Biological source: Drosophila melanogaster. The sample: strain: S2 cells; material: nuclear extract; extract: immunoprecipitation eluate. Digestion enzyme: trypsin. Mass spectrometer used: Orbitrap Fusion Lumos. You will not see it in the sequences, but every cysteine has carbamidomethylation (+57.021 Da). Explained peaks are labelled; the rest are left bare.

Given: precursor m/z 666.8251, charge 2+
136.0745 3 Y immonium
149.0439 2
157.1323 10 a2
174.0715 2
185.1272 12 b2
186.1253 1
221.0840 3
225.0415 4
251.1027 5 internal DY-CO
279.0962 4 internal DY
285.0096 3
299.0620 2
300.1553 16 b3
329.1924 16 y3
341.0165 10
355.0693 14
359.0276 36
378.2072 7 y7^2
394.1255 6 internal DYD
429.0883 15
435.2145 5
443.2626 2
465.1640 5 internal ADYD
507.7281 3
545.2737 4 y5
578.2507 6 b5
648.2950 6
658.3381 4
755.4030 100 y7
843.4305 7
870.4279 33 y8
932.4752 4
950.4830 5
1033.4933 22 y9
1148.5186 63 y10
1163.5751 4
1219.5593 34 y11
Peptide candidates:
- IADYDPLTDGPR (prob. 0.99)
Modified residues: none; Formula: C58H89N15O21; Monoisotopic mass: 1331.6357 Da; Precursor error: -0.1 ppm; Bond coverage: 7 of 11; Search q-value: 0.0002; Order taken from the database: P6-L7, T8-D9, G10-R12